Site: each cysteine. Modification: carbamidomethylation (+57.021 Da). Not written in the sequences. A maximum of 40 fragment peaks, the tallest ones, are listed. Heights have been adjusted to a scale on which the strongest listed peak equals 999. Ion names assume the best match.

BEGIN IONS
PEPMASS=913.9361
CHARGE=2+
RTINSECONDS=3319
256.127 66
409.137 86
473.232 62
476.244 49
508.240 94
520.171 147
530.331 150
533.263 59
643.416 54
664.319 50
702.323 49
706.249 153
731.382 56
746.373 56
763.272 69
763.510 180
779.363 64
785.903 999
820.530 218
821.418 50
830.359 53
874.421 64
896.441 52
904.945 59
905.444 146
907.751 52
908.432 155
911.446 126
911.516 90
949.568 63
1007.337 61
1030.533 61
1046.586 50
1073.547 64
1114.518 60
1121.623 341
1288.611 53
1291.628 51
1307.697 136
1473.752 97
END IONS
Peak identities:
763.510	y7+
820.530	y8+
949.568	y9+
1121.623	y11+
1307.697	y12+
520.171	b4+
706.249	b5+
763.272	b6+
1007.337	b8+
1046.586	y10-H2O+
Likeliest peptide: DEM[+15.9949]QWGDEGPPPLLVK, 90%
Modifications: oxidation on M3
Elemental formula: C81H123N19O27S
Intensity explained: 31%
Bonds covered: 6 of 15
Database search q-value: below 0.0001
Neutral mass: 1825.858 Da
Order taken from the database: D1-Q4, P10-K16

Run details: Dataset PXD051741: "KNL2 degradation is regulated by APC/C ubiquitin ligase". Taxon: Arabidopsis thaliana. Recorded for this sample: extract: IgG bead affinity purification, in-gel tryptic digest. The digestion used trypsin. What were the spectra measured on? maXis.